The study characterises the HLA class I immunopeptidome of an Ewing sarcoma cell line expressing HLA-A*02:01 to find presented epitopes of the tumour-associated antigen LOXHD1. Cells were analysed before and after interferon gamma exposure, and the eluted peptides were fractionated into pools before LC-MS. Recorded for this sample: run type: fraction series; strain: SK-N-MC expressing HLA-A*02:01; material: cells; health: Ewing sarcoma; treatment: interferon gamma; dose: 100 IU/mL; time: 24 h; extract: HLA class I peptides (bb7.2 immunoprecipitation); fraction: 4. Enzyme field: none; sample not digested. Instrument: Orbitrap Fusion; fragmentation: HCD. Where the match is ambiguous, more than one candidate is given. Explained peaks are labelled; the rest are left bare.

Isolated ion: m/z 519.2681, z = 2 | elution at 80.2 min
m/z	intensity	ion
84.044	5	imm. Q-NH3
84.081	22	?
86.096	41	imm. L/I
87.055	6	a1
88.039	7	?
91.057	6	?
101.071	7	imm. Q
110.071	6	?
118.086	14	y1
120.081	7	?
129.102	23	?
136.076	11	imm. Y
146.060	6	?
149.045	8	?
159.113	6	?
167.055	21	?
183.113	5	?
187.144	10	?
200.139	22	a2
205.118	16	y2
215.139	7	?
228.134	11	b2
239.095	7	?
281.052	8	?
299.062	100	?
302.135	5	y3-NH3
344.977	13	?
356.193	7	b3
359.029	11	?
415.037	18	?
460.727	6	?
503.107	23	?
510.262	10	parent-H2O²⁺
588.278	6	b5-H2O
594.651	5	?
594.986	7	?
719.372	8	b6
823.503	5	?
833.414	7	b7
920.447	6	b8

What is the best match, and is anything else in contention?
NLQSYLNSV
Match confidence: 99%

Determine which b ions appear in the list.
b2, b3, b6, b7 and b8.